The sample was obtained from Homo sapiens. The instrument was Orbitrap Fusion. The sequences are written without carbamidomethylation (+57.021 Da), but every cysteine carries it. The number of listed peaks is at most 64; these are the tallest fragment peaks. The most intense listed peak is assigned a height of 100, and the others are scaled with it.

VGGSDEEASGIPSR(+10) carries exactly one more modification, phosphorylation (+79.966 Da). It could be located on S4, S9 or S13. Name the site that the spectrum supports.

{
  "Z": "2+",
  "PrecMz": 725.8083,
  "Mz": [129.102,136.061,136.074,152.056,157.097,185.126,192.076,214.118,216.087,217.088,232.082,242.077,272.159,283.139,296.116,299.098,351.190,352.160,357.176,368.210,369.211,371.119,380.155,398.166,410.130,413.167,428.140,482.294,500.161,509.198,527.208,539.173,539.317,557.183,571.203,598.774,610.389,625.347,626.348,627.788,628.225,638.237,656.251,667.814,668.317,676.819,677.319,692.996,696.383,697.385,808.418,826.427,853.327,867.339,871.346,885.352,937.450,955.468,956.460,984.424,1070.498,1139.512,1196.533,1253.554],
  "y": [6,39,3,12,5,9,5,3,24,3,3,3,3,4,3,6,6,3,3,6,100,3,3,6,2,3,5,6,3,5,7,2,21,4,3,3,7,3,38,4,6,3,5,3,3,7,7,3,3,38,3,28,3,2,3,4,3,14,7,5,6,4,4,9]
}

site: S4 | peptide: VGGS(ph)DEEASGIPSR(+10). The assignment to S4 agrees with y_6 at 626.348, y_7 at 697.385 and y_8 at 826.427, while the assignment to S9 does not. The signal assigned to y_3 at 369.211, y_6 at 626.348 and y_7 at 697.385 is compatible with S4 and not with S13.

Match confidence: secure, 99%
Peak identities: a_2 129.102, b_2 157.097, y_1 185.126, b_3 214.118, y_2 272.159, b_4-98 283.139, y_3 369.211, b_5-98 398.166, y_4 482.294, b_6-98 527.208, y_5 539.317, y_12-98^2 598.774, y_6 626.348, b_7-98 656.251, precursor-98^2 676.819, precursor-98^2 isotope 677.319, y_7 697.385, y_8-18 808.418, y_8 826.427, b_10-98 871.346, y_9 955.468, y_9 isotope 956.460, b_11-98 984.424, y_10 1070.498, y_11-98 1139.512, y_12-98 1196.533, y_13-98 1253.554